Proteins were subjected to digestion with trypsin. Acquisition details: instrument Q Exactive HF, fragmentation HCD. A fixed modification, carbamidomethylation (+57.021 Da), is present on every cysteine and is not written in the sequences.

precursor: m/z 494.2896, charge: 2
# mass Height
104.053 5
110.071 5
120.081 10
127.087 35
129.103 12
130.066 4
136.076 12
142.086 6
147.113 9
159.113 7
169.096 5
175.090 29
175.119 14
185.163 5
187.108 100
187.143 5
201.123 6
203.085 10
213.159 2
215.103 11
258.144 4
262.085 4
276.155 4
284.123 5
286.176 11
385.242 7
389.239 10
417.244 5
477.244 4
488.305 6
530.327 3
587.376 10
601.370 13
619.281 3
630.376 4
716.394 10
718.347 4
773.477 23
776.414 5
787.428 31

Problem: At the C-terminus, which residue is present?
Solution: K (lysine).

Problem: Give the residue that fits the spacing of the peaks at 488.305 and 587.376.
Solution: Taking the difference yields 99.071, in agreement with valine (V), residue mass 99.068.

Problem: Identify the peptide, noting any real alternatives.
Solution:
* DVSVVVLEK 99%

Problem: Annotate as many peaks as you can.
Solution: 147.113 y1, 276.155 y2, 389.239 y3, 488.305 y4, 587.376 y5, 773.477 y7, 215.103 b2, 129.103 y1-H2O, 258.144 y2-H2O, 284.123 b3-H2O, 187.108 a2, 286.176 int. VSV, 385.242 int. VSVV
Likely also present: AMADALLER (2+, m/z 495.26): 175.119 y1, 203.085 b2, 417.244 y3, 530.327 y4, 601.370 y5, 716.394 y6, 787.428 y7